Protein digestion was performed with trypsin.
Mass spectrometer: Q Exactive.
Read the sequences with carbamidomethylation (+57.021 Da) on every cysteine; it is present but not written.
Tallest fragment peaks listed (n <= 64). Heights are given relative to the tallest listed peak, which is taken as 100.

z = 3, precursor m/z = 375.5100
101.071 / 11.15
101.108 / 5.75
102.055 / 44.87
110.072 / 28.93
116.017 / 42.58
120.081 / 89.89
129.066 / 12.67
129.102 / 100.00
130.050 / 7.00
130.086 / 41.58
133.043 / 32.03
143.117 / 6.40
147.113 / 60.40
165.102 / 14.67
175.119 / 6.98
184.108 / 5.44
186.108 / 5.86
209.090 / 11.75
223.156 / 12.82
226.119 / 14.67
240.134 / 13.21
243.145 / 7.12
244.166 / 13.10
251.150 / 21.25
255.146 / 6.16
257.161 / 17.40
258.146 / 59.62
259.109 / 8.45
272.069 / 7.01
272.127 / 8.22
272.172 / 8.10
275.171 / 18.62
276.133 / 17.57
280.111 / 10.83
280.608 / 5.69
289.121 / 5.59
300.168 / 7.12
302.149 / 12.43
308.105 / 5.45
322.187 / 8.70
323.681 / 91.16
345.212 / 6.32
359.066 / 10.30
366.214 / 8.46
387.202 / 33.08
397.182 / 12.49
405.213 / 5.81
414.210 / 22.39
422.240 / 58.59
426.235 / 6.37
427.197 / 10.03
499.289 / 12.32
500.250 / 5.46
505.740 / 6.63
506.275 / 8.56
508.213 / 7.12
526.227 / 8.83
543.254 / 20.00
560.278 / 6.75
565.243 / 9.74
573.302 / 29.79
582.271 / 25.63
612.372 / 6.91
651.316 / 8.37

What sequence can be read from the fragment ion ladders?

The precursor has m/z 375.5100 and charge 3+, which gives a neutral mass of 1123.508 Da.

y-ion ladder, read starting at the C-terminus, from H2O plus a proton (19.018):
y1 147.113: +128.095 = K
y2 275.171: +128.058 = Q
y3 422.240: +147.069 = F
y4 582.271: +160.031 = C(+57.02)
From the last y ion to the whole peptide (MH+): 542.24 = an unresolved gap

Here is the b series, read from the N-terminus and starting from a proton (1.007):
b2 243.145: +242.138 = possibly E + L/I, or K + N
b3 300.168: +57.023 = G
b4 414.210: +114.042 = N
b5 543.254: +129.044 = E

The steps fix <242.138>GNECFQK, where a mass stands for residues that they leave open.

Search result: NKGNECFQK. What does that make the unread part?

242.138 = NK (calculated 242.138)
Whole peptide: calculated 1123.508 Da, measured 1123.508.

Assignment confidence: 0.99
Interpreted peaks:
129.102  y1-H2O
120.081  imm F
147.113  y1
258.146  y2-NH3
422.240  y3
102.055  imm E
130.086  y1-NH3
133.043  imm C(cam)
582.271  y4
414.210  b4
543.254  b5
275.171  y2
257.161  y2-H2O
226.119  b2-NH3
397.182  b4-NH3
101.071  imm Q
565.243  y4-NH3
526.227  b5-NH3
272.127  b5 2+
272.172  a3
243.145  b2
300.168  b3
505.740  y8 2+
405.213  y3-NH3
101.108  imm K